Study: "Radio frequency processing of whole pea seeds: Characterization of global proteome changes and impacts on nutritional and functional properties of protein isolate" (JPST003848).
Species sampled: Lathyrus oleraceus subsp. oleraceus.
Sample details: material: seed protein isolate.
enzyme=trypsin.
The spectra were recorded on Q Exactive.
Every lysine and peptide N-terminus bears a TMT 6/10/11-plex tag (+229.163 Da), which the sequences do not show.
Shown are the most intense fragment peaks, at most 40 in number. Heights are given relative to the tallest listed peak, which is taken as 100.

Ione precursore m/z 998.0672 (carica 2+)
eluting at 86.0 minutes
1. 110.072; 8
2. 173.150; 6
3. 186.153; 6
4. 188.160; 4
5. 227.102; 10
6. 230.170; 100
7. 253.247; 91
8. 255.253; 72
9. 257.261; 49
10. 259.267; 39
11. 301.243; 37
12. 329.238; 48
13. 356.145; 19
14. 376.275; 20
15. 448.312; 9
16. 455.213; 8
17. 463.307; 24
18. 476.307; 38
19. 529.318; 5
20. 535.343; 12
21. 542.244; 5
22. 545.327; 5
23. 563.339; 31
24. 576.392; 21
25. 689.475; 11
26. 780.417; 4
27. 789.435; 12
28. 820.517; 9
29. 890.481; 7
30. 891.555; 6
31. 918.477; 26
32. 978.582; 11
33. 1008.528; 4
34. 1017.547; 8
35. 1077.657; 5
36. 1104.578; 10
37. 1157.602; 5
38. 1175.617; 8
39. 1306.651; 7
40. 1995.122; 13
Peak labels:
y1 376.275
y2 463.307
y3 576.392
y4 689.475
y5 820.517
y6 891.555
y7 978.582
y8 1077.657
b1 329.238
b2 476.307
b3 563.339
b5 789.435
b6 918.477
b7 1017.547
b8 1104.578
b9 1175.617
b10 1306.651
b3-H2O 545.327
b9-H2O 1157.602
a1 301.243
a2 448.312
a3 535.343
a6 890.481
prec 1995.122
internal PE 227.102
internal PEE 356.145
internal PEEV 455.213
internal PEEVS 542.244
cleaved tag 230.170
Leading candidate: VFSPEEVSAMILSK
Certainty: 99%
Modifications: only the fixed ones
Monoisotopic mass: 1994.1164 Da
Explained intensity: 64%
Bonds covered: 12 of 13
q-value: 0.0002
From protein: Luminal-binding protein 4 (KIW84_070677, A0A9D4ZUW7)
Protein positions: 205-218
Observed mass: 1994.120 Da